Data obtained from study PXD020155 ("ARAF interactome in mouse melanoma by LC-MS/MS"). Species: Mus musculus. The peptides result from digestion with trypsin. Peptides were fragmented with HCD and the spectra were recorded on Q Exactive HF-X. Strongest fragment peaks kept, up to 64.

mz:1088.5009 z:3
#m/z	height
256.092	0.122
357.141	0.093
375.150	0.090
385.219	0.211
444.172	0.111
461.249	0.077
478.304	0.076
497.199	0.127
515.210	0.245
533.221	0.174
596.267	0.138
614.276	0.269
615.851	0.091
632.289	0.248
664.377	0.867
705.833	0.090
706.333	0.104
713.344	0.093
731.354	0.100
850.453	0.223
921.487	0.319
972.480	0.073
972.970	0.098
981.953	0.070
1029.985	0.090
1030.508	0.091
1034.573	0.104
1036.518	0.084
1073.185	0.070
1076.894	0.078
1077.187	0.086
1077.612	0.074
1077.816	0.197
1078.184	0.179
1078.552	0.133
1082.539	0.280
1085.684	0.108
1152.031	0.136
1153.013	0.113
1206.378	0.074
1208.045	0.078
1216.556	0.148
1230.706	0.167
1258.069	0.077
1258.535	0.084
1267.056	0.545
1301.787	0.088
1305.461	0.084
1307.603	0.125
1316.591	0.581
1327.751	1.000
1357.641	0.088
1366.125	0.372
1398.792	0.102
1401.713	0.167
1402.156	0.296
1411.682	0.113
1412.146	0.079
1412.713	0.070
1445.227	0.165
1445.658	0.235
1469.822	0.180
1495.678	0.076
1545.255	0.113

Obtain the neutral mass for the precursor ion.
3262.481 Da = 3 × (m/z − 1.00728).

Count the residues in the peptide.
Residues: 31.

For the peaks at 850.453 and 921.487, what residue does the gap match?
Gap 71.034: alanine (A), residue mass 71.037.

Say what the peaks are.
385.22 y3 +HTK, 850.45 y7, 921.49 y8 +A, 461.25 y8++, 1034.57 y9 +I, 1230.71 y11 +PV, 615.85 y11++, 1327.75 y12 +P, 664.38 y12++, 1398.79 y13 +A, 1469.82 y14 +A, 972.48 y18++, 1029.99 y19++ +D, 1152.03 y21++ +ED, 1216.56 y22++ +E, 1267.06 y23++ +T, 1316.59 y24++ +V, 1366.13 y25++ +V, 1495.68 y28++ +TSA, 375.15 b4, 533.22 b6 +SA, 632.29 b7 +V, 731.35 b8 +V, 1208.05 y22-NH3++, 1258.07 y23-H2O++, 1258.54 y23-NH3++, 1307.60 y24-H2O++, 1357.64 y25-NH3++, 256.09 b3-H2O, 357.14 b4-H2O, 444.17 b5-H2O, 515.21 b6-H2O, 614.28 b7-H2O, 713.34 b8-H2O, 478.30 int(PPVIA)

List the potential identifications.
#1 GSETSAVVTEEDDDDEDAAPPVIAPRPDHTK (very high)